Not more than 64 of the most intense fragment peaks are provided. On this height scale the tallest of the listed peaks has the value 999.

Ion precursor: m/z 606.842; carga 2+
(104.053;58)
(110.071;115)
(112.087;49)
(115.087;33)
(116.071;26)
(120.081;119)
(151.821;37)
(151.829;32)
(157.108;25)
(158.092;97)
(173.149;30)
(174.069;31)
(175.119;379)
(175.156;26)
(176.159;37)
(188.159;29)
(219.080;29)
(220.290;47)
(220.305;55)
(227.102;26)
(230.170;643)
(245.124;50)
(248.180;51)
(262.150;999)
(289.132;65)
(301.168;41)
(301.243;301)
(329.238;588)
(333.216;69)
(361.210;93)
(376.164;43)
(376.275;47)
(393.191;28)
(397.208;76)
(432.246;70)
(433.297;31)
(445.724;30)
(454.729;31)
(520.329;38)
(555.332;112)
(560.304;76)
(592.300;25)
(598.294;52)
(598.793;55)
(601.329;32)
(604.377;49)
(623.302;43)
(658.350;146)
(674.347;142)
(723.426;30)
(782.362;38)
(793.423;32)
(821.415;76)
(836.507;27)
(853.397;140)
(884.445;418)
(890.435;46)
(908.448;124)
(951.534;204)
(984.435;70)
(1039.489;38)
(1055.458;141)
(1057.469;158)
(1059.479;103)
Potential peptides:
1. (tmt)-VPEPALDSR, 99%
Elemental formula: C50[13C]4H90N13[15N]O17; Theoretical neutral mass: 1211.6713 Da; Cleavages seen: 6 of 8; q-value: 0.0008; Precursor neutral mass: 1211.669 Da
Annotated peaks: y2 at 262.150; whole tag at 230.170; b1 at 329.238; y8 at 884.445; y1 at 175.119; a1 at 301.243; b7 at 951.534; y6 at 658.350; b3 at 555.332; y1-NH3 at 158.092; internal-PALD at 397.208; y2-NH3 at 245.124; imm(R-NH3) at 112.087; internal-PEPALD at 623.302; b5 at 723.426; b6 at 836.507; internal-PE at 227.102; y1-H2O at 157.108
Probably mixed in: (tmt)-MAQNFSMR (2+, m/z 607.30): y3 at 393.191; b2 at 432.246; b3 at 560.304; b4 at 674.347; y6 at 782.362; b5 at 821.415; y7 at 853.397; b6 at 908.448; b7 at 1039.489

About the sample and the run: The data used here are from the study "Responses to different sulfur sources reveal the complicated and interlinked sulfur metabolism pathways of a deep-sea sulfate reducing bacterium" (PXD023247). The sample was prepared from Oceanidesulfovibrio marinus. Conditions of this sample: run type: fraction series; strain: CS1; material: cells. The proteins underwent trypsin digestion. Spectra from Q Exactive Plus, fragmentation method HCD.